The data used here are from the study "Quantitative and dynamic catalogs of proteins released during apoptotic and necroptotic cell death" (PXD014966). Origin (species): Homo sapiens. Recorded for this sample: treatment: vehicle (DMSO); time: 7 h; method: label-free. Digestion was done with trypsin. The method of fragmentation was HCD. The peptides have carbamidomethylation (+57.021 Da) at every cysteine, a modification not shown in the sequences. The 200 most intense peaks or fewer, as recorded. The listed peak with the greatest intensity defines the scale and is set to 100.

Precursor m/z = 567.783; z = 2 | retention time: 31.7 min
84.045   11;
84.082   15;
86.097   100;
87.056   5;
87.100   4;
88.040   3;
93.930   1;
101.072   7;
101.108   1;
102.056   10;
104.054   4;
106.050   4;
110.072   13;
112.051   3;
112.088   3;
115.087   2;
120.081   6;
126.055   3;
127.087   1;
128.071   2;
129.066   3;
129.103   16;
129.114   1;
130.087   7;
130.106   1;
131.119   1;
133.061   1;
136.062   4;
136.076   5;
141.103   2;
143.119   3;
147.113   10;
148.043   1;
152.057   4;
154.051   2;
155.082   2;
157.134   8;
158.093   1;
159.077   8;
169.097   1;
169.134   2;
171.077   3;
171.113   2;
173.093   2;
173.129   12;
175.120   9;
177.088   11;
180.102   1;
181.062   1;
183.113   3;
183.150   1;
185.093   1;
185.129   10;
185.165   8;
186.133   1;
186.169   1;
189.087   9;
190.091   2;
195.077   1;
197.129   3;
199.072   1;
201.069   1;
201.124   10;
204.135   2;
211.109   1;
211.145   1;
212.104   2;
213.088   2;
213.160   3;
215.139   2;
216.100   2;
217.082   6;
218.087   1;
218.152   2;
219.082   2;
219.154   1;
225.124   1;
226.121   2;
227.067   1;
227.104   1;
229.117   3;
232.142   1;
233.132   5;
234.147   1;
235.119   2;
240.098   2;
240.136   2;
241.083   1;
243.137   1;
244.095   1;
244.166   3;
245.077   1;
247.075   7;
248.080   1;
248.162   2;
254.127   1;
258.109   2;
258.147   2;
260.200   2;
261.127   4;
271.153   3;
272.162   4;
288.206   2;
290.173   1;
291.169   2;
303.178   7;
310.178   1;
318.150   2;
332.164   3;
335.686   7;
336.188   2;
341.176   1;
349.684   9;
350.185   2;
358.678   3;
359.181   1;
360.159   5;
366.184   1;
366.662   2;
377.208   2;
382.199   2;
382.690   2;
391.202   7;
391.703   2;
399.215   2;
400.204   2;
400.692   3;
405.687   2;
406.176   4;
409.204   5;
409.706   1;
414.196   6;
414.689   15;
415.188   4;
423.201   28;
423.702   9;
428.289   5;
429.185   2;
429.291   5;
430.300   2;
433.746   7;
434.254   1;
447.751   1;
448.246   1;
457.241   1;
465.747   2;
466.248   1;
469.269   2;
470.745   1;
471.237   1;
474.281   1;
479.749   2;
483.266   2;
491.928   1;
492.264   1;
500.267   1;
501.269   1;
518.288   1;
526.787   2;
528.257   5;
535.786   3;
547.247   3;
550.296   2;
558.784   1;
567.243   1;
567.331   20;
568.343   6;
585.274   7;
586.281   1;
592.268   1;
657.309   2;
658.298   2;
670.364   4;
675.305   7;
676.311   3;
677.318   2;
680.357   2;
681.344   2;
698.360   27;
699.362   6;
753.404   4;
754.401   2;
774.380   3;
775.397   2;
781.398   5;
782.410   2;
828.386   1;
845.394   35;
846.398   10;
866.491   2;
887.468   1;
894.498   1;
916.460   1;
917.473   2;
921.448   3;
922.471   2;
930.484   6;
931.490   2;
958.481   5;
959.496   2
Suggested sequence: NRQEGLM[Oxidation]IAS
Match probability: 0.99
Competing matches: none in contention
Share of listed intensity explained: 49%
Bond coverage: 8 of 9
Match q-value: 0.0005
Protein match: Pleckstrin (PLEK, P08567)
Location: 173-182
Cleavage: one end was not made by the enzyme
Residues whose order the peaks leave open: N1-R2
Fragment annotation:
84.05,immonium E-H2O
86.10,immonium L/I
87.06,a1
87.10,immonium L/I M+1
88.04,y1-H2O
101.07,immonium Q
102.06,immonium E
104.05,immonium M
106.05,y1
112.09,immonium R-NH3
129.11,immonium R
143.12,int(GL-CO)
157.13,int(IA-CO)
159.08,y2-H2O
171.11,int(GL)
177.09,y2
185.13,int(IA)
186.13,int(IA) M+1
233.13,int(LM[Oxidation]-CO)
240.10,int(QE-H2O)
254.13,b2-NH3
258.11,int(QE)
261.13,int(LM[Oxidation])
271.15,b2
272.16,y3-H2O
290.17,y3
318.15,int(GLM[Oxidation])
332.16,int(M[Oxidation]IA)
349.68,b6^2
350.19,b6^2 M+1
399.22,b3
414.20,b7-H2O^2
414.69,b7-NH3^2
415.19,b7-NH3^2 M+1
423.20,b7^2
423.70,b7^2 M+1
479.75,b8^2
528.26,b4
535.79,precursor-CH4SO^2
550.30,y5
558.78,precursor-H2O^2
585.27,b5
586.28,b5 M+1
670.36,a6
680.36,b6-H2O
698.36,b6
699.36,b6 M+1
781.40,b7-CH4SO
845.39,b7
846.40,b7 M+1
930.48,a8
931.49,a8 M+1
958.48,b8